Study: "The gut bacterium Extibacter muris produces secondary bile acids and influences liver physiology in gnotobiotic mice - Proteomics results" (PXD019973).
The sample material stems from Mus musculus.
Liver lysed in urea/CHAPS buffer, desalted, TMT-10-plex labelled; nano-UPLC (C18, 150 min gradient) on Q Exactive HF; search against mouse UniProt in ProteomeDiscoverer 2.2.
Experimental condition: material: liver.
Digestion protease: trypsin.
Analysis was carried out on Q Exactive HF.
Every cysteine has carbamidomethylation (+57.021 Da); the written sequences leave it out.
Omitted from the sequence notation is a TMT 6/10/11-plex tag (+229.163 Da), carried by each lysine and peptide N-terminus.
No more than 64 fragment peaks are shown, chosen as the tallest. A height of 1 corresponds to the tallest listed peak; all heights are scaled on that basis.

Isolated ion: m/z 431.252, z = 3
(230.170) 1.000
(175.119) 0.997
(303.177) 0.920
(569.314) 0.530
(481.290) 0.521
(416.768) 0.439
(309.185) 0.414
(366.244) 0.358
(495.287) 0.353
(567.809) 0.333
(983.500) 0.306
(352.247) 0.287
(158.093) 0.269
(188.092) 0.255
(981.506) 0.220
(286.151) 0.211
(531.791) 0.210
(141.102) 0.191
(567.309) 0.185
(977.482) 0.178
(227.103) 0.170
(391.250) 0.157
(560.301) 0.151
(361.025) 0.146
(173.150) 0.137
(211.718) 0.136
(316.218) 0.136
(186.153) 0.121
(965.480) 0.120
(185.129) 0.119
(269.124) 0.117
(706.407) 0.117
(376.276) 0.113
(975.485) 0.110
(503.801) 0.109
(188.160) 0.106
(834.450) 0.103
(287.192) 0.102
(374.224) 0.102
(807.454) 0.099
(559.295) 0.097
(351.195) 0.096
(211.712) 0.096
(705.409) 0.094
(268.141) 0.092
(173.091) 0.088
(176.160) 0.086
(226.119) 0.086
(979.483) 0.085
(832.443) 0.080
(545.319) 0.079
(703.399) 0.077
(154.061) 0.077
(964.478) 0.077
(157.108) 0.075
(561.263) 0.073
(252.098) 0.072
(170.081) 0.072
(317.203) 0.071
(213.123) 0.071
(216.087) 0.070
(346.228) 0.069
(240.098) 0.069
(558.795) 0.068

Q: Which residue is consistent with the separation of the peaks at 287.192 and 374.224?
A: Delta = 87.032; match: serine (S) (residue mass 87.032).

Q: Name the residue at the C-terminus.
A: R = arginine.

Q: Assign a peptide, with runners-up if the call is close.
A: GSKEEQR
Est. probability: 95%
Next best: n/a

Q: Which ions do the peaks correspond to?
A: 157.108 (y1-H2O); 158.093 (y1-NH3); 175.119 (y1); 230.170 (whole tag); 286.151 (y2-NH3); 287.192 (b1); 303.177 (y2); 346.228 (a2); 366.244 (b3²⁺); 374.224 (b2); 495.287 (b5²⁺); 561.263 (y4)

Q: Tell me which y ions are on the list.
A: y1, y2 and y4.

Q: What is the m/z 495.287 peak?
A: The peak at m/z 495.287 is the ion b5²⁺, which here means the first 5 residues (GSKEE), charge 2+.

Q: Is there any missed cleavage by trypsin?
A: 1 skipped, after K3.

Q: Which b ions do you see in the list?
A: b1, b2, b3 and b5.